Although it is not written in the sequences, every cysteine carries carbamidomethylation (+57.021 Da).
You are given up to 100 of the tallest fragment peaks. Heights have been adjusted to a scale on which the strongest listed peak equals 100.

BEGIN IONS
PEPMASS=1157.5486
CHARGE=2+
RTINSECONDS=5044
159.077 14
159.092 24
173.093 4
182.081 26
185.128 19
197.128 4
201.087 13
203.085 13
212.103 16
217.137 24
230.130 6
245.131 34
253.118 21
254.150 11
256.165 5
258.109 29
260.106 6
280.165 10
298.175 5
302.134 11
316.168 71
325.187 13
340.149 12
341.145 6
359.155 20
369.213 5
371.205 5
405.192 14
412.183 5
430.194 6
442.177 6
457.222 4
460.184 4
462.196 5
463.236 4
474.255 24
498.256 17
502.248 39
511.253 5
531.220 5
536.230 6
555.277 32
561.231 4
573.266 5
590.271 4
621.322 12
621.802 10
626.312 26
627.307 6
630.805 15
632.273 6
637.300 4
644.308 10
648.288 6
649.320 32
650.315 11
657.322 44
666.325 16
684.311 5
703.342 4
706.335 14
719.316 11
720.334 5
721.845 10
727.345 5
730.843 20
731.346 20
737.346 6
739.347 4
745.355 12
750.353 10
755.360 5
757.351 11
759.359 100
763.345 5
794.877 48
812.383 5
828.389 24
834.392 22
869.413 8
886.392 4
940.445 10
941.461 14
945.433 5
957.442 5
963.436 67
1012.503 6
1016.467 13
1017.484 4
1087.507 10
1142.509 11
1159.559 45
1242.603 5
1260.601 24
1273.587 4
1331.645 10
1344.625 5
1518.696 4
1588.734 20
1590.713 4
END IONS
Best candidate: MIAWFGGAEPVTAEGAMALASAY (confident)
Mods: none; Error: +0.7 ppm; Explained intensity: 49%; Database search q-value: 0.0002; Residues the ladder does not order: M1-I2, G7-A8, P10-V11, E14-A16, M17-A20
Fragment matches:
- immonium W, 159.092
- y1, 182.081
- a2, 217.137
- b2, 245.131
- y2, 253.118
- ALA internal, 256.165
- GAE internal, 258.109
- GAM internal, 260.106
- PVT-H2O internal, 280.165
- PVT internal, 298.175
- TAE internal, 302.134
- b3, 316.168
- y3, 340.149
- TAEG internal, 359.155
- PVTA internal, 369.213
- IAW internal, 371.205
- AWF internal, 405.192
- a4, 474.255
- PVTAE internal, 498.256
- b4, 502.248
- PVTAEG internal, 555.277
- a5, 621.322
- b5, 649.320
- b6, 706.335
- b7-H2O, 745.355
- b8, 834.392
- b9-H2O, 945.433
- b9, 963.436
- b11, 1159.559
- b12-H2O, 1242.603
- b12, 1260.601
- b13, 1331.645
- b16, 1588.734

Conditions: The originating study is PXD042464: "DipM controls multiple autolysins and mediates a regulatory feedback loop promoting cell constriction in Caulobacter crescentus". The origin of the sample is Caulobacter vibrioides. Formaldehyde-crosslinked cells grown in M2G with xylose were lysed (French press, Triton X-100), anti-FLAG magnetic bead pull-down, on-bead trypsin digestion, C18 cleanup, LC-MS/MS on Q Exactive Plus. Experimental condition: strain: NA1000 derivative; material: cells; extract: anti-FLAG co-immunoprecipitation after formaldehyde crosslinking. Enzyme used for proteolysis: trypsin. Run on Q Exactive Plus, fragmented with HCD.